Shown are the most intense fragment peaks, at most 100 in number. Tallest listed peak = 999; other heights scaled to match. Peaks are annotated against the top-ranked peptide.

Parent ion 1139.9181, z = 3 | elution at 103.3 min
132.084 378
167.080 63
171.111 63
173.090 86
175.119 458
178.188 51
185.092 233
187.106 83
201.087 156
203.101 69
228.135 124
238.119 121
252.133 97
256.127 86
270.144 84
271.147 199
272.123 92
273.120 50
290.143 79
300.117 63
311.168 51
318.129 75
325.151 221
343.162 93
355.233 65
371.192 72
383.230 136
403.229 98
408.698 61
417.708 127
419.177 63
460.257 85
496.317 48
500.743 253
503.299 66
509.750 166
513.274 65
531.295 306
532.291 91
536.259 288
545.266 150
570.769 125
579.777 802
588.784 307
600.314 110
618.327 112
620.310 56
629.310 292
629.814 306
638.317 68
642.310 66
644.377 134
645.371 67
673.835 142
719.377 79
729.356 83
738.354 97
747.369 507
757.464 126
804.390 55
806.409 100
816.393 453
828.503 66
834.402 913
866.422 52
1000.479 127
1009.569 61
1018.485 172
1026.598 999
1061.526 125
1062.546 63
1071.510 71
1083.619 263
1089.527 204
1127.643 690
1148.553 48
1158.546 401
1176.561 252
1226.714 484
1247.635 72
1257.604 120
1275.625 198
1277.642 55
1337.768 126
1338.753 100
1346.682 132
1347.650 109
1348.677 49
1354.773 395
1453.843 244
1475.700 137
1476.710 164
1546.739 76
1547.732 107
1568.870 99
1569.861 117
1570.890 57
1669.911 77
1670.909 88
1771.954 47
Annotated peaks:
1026.598: y9
834.402: b8
579.777: b12-H2O^2
1127.643: y10
747.369: b7
1226.714: y11
175.119: y1
816.393: b8-H2O
1158.546: b12-H2O
1354.773: y12
132.084: a1
588.784: b12^2
629.814: b13-NH3^2
531.295: b5
629.310: b13-H2O^2
536.259: b11-H2O^2
500.743: b10-H2O^2
1176.561: b12
1453.843: y13
185.092: int. SP
1089.527: b11
1275.625: b13
1018.485: b10
509.750: b10^2
1476.710: b15 isotope
201.087: int. AE
545.266: b11^2
673.835: b14^2
1475.700: b15
383.230: int. PTAL
644.377: y5
1346.682: b14
417.708: b8^2
1000.479: b10-H2O
757.464: y6
1061.526: a11
228.135: int. VQ
238.119: int. PSA-H2O
1257.604: b13-H2O
1569.861: y14 isotope
618.327: b6
600.314: b6-H2O
1547.732: b16 isotope
806.409: a8
1568.870: y14
403.229: y3
252.133: int. PTA-H2O
738.354: b15^2
343.162: int. DVQ
272.123: int. SPS
1670.909: y15 isotope
173.090: int. AT
256.127: int. PSA
460.257: b4
270.144: int. PTA
187.106: int. SV
729.356: b7-H2O
719.377: a7
290.143: y2
1669.911: y15
1546.739: b16
318.129: int. TTD
371.192: int. VAEA
1247.635: a13
1071.510: b11-H2O
203.101: int. TT
638.317: b13^2
828.503: y7
503.299: a5
513.274: y4-H2O
355.233: int. LLQ
167.080: int. SP-H2O
419.177: int. TTTD
300.117: int. TTD-H2O
408.698: b8-H2O^2
1009.569: y9-NH3
866.422: b18-NH3^2
273.120: y2-NH3
496.317: int. PTALL
Hits:
  [Dimethyl]-MK[Dimethyl]GSASESPSASVAEATTTDVQVTPTALLQLDR 90%
Modifications: dimethylation on the N-terminus and dimethylation on K2
Chemical formula: C144H245N39O54S
Calculated mass: 3416.7345 Da
Mass error: -0.6 ppm
Protein: Ribosomal L1 domain-containing protein 1 (Rsl1d1, Q8BVY0)
Neutral mass: 3416.732 Da
Residues the ladder does not order: M1-S4, P9-S10, P25-T26, L29-Q30

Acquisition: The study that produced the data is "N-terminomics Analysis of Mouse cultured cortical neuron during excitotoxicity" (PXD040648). The sample originates from Mus musculus. RIPA lysates, acetone precipitation, reduction/alkylation, light/heavy formaldehyde dimethylation, 1:1 mixing, trypsin digestion, polyglycerol-aldehyde negative selection of N-terminal peptides (TAILS), SDB-RPS desalting, fractionation, LC-MS/MS on LTQ-Orbitrap. Recorded for this sample: strain: C57BL/6; material: primary cortical neurons (embryonic, 7 days in vitro); medium: neurobasal medium with B27; extract: N-terminal peptide enrichment (TAILS); fraction: fraction 2. The protease here was trypsin. Acquisition details: instrument LTQ Orbitrap, fragmentation HCD.